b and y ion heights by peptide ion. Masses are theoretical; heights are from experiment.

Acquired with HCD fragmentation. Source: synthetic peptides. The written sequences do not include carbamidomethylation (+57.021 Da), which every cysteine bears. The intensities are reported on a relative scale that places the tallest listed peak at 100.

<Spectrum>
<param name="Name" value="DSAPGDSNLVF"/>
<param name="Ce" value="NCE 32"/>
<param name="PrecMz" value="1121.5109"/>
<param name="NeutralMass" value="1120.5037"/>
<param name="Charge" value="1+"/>
<MZ>166.086 203.066 265.155 274.103 371.156 428.178 543.205 630.237 744.279 848.415 857.364 919.452 956.432</MZ>
<h>2 15 14 12 10 22 15 17 24 100 54 5 6</h>
<ann>"y1" "b2" "y2" "b3" "b4" "b5" "b6" "b7" "b8" "y8" "b9" "y9" "b10"</ann>
</Spectrum>

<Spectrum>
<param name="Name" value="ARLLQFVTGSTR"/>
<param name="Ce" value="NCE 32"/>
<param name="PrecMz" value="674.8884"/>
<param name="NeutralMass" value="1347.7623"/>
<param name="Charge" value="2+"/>
<MZ>175.119 228.146 276.167 341.230 363.199 365.224 414.758 420.220 454.314 465.282 521.268 582.372 620.336 639.370 729.441 767.405 828.509 895.463 929.557 986.578 1008.547 1073.610 1121.631 1174.658</MZ>
<h>100 52 11 10 7 4 6 24 18 7 48 29 46 10 32 89 49 89 27 22 53 25 80 22</h>
<ann>"y1" "b2" "y2" "b3" "y3" "b6++" "b7++" "y4" "b4" "b8++" "y5" "b5" "y6" "y11++" "b6" "y7" "b7" "y8" "b8" "b9" "y9" "b10" "y10" "b11"</ann>
</Spectrum>

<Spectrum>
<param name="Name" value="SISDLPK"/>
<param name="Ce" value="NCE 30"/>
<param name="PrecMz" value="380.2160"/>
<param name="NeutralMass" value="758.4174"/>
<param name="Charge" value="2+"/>
<MZ>147.113 201.123 244.166 336.700 357.250 403.182 472.277 559.309 672.393</MZ>
<h>9 18 59 2 11 1 4 100 3</h>
<ann>"y1" "b2" "y2" "y6++" "y3" "b4" "y4" "y5" "y6"</ann>
</Spectrum>

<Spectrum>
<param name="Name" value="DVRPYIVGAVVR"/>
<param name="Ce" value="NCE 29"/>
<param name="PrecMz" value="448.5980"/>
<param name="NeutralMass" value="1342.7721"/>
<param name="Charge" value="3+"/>
<MZ>175.119 187.132 215.103 222.650 251.161 274.187 300.695 316.164 371.204 372.706 373.256 422.240 444.293 450.751 468.257 501.314 565.346 600.383 631.320 713.467 744.404 843.472 900.494 971.531</MZ>
<h>7 1 1 1 1 7 4 1 4 1 13 1 13 1 1 100 4 29 45 1 66 3 3 1</h>
<ann>"y1" "y3++" "b2" "y4++" "y5++" "y2" "y6++" "b5++" "b3" "b6++" "y3" "b7++" "y4" "b8++" "b4" "y5" "y10++" "y6" "b5" "y7" "b6" "b7" "b8" "b9"</ann>
</Spectrum>

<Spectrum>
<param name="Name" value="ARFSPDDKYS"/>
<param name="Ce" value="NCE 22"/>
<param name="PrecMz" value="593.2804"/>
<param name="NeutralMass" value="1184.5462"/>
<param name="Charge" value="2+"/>
<MZ>106.050 228.146 269.113 397.208 459.227 462.246 512.235 540.759 674.326 724.315 789.353 917.448 958.415</MZ>
<h>1 2 27 7 18 10 21 100 31 3 36 44 3</h>
<ann>"y1" "b2" "y2" "y3" "b8++" "b4" "y4" "b9++" "b6" "y6" "b7" "b8" "y8"</ann>
</Spectrum>

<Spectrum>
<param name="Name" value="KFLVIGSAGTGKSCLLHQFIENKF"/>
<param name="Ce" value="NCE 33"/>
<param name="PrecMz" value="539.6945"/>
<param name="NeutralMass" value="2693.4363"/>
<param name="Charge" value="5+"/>
<MZ>166.086 276.171 294.181 301.207 325.679 329.718 373.234 389.255 408.224 463.243 488.323 531.772 537.267 555.292 574.299 588.314 601.407 607.982 626.989 644.856 650.351 650.668 658.429 679.679 698.686 736.381 768.387 797.419 860.946 925.478 1062.537</MZ>
<h>52 6 15 2 1 2 2 22 11 2 100 8 8 2 7 4 13 8 29 2 10 10 11 5 13 6 7 8 4 4 3</h>
<ann>"y1" "b2" "y2" "b5++" "y5++" "b6++" "b7++" "b3" "y3" "y7++" "b4" "y8++" "y4" "y13+++" "y14+++" "y9++" "b5" "y15+++" "y16+++" "y10++" "y5" "y17+++" "b6" "y18+++" "y19+++" "y20+++" "y12++" "y6" "y14++" "y7" "y8"</ann>
</Spectrum>

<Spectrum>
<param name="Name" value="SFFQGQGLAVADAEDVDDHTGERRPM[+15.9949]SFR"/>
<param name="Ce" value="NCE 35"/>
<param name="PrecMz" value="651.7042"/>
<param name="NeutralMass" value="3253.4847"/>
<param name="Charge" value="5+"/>
<MZ>175.119 235.108 322.187 382.176 405.208 409.219 463.898 483.259 502.241 510.235 540.583 567.256 573.606 611.948 653.308 654.962 678.641 695.344 716.984 740.663 752.336 752.857 773.685 797.365 810.371 859.905 865.420 900.420 936.457 1035.526</MZ>
<h>71 58 19 19 8 17 100 15 45 14 8 13 41 31 15 10 73 50 43 53 61 28 11 13 12 8 21 10 21 6</h>
<ann>"y1" "b2" "y2" "b3" "y6++" "y3" "y11+++" "y7++" "y12+++" "b4" "y13+++" "b5" "y14+++" "y15+++" "y5" "y16+++" "y17+++" "y11++" "y18+++" "y19+++" "b7" "y12++" "y20+++" "y21+++" "y13++" "y14++" "b8" "b25+++" "b9" "b10"</ann>
</Spectrum>

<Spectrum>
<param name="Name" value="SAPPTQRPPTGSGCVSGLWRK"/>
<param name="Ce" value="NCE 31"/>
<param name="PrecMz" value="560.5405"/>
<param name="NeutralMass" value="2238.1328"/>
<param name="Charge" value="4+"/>
<MZ>147.113 159.076 245.150 256.129 301.692 303.214 330.203 373.719 423.253 489.293 501.258 503.269 575.295 595.977 602.377 603.806 629.660 654.330 659.399 662.011 694.362 697.828 698.350 746.431 751.383 943.986 992.513</MZ>
<h>10 20 3 5 4 3 9 19 4 19 3 4 3 4 5 3 13 9 30 96 100 4 5 42 7 4 6</h>
<ann>"y1" "b2" "y3++" "b3" "y4++" "y2" "y5++" "y6++" "y7++" "y3" "y14+++" "y8++" "y10++" "y16+++" "y4" "y11++" "y17+++" "y12++" "y5" "y18+++" "y19+++" "b14++" "b20+++" "y6" "y14++" "y17++" "y18++"</ann>
</Spectrum>

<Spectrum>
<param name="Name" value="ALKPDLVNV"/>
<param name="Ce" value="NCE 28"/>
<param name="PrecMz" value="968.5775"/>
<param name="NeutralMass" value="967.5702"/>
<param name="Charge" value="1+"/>
<MZ>525.303 638.387 656.361 737.456 784.456 851.499 897.540</MZ>
<h>12 25 100 49 30 17 4</h>
<ann>"b5" "b6" "y6" "b7" "y7" "b8" "y8"</ann>
</Spectrum>

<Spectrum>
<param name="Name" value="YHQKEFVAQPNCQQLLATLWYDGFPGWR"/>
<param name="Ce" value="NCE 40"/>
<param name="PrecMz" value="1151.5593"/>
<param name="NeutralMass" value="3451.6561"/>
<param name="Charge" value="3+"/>
<MZ>175.119 258.140 301.130 361.198 418.220 429.188 466.735 515.273 557.283 662.341 686.326 719.362 815.875 833.394 834.389 879.904 932.462 936.446 997.453 1003.500 1131.558 1183.532 1296.616 1397.664 1468.701 1469.703 1581.785 1694.869</MZ>
<h>17 2 50 3 3 29 2 39 5 6 9 100 2 11 19 3 11 3 21 10 18 26 11 16 20 12 13 4</h>
<ann>"y1" "y4++" "b2" "y2" "y3" "b3" "b7++" "y4" "b4" "y5" "b5" "y6" "b13++" "b6" "y7" "b14++" "b7" "b15++" "y8" "b8" "b9" "y9" "y10" "y11" "y12" "b24++" "y13" "y14"</ann>
</Spectrum>

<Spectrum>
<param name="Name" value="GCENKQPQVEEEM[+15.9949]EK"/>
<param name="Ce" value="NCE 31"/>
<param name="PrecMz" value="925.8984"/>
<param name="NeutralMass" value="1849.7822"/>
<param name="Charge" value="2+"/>
<MZ>147.113 218.059 276.155 347.102 423.191 461.145 552.233 589.240 681.276 695.830 717.298 752.851 810.319 814.351 817.372 909.387 942.410 1037.446 1041.478 1134.498 1170.521 1262.557 1299.563 1390.652</MZ>
<h>2 16 7 9 8 11 9 17 14 4 76 4 15 2 1 9 4 4 10 100 2 11 2 2</h>
<ann>"y1" "b2" "y2" "b3" "y3" "b4" "y4" "b5" "y5" "y11++" "b6" "y12++" "y6" "b7" "y13++" "y7" "b8" "y8" "b9" "y9" "b10" "y10" "b11" "y11"</ann>
</Spectrum>

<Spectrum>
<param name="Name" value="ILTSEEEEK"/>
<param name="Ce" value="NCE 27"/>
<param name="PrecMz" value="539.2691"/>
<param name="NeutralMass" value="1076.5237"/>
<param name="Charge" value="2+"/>
<MZ>147.113 227.175 276.155 328.223 375.661 405.198 415.255 426.185 482.727 534.241 544.298 663.283 673.340 750.315 802.383 851.363 931.425 964.447</MZ>
<h>1 44 4 5 1 2 1 4 2 3 1 4 1 15 1 100 1 14</h>
<ann>"y1" "b2" "y2" "b3" "y6++" "y3" "b4" "y7++" "y8++" "y4" "b5" "y5" "b6" "y6" "b7" "y7" "b8" "y8"</ann>
</Spectrum>

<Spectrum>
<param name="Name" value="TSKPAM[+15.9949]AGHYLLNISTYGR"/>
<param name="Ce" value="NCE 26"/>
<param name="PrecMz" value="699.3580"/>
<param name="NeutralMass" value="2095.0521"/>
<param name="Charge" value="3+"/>
<MZ>175.119 189.087 317.182 449.216 530.748 583.283 587.290 632.307 643.832 696.367 700.853 757.395 806.401 810.410 890.446 923.495 954.493 1036.579 1199.642</MZ>
<h>5 4 8 12 16 26 17 7 15 12 13 6 5 21 100 17 5 12 7</h>
<ann>"y1" "b2" "b3" "b9++" "b10++" "y5" "b11++" "b6" "b12++" "y6" "b13++" "b14++" "y14++" "y7" "y16++" "y8" "y17++" "y9" "y10"</ann>
</Spectrum>

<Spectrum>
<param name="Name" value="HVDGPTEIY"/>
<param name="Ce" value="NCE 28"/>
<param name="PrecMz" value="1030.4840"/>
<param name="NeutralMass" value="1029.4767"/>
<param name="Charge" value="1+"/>
<MZ>182.081 237.135 352.162 409.183 506.236 607.283 622.308 679.330 736.326 794.357 849.410 893.425</MZ>
<h>1 26 28 15 3 13 9 13 67 13 100 6</h>
<ann>"y1" "b2" "b3" "b4" "b5" "b6" "y5" "y6" "b7" "y7" "b8" "y8"</ann>
</Spectrum>